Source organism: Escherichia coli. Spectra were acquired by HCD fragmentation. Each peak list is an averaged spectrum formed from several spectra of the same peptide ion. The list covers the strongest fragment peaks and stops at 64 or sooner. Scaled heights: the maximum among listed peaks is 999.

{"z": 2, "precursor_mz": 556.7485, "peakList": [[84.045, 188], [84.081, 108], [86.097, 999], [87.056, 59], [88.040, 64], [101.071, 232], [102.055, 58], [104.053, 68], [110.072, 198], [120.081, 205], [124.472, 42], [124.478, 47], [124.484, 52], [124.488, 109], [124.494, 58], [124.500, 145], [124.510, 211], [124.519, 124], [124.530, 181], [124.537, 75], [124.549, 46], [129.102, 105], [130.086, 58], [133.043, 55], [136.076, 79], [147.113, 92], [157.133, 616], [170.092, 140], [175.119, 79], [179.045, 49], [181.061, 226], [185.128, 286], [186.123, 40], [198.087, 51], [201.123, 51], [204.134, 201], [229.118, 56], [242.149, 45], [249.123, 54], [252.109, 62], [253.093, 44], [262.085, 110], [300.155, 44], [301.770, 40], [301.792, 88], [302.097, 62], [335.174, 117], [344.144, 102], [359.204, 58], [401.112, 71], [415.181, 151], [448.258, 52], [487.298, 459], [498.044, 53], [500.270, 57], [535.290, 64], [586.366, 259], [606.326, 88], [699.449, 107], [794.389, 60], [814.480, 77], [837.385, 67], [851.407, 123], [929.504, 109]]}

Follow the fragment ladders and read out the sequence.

The neutral mass is 1111.482 Da for the 2+ precursor at m/z 556.7485.

Take water plus a proton (19.018) as the start and read the y series from the C-terminus:
y1 147.113: +128.095 = K
y2 204.134: +57.021 = G
y3 335.174: +131.040 = M
y4 448.258: +113.084 = L/I
y5 535.290: +87.032 = S
y6 606.326: +71.036 = A
y8 794.389: +188.063 = a gap that fits G + M, or S + T (order open)
y9 851.407: +57.018 = G
Gap between the last y ion and the whole peptide (MH+): 261.08 = a gap that fits M(+15.99) + N (order open)

These steps get as far as (261.08 Da)G(188.063 Da)ASLMGK, leaving the gaps open. Each L may be isoleucine.

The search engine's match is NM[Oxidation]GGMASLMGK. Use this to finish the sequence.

- NM[Oxidation]: calculated 261.078, observed 261.08
- GM: calculated 188.062, observed 188.063
The peptide's calculated mass is 1111.482 Da.

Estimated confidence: 99%
Matched peaks: 84.081 is immonium K-NH3, 86.097 is immonium L/I, 87.056 is a1+, 104.053 is immonium M, 129.102 is y1-H2O+, 130.086 is y1-NH3+, 147.113 is y1+, 186.123 is y2-H2O+, 198.087 is b2-CH4SO+, 204.134 is y2+, 262.085 is b2+, 335.174 is y3+, 448.258 is y4+, 535.290 is y5+, 606.326 is y6+, 794.389 is y8+, 851.407 is y9+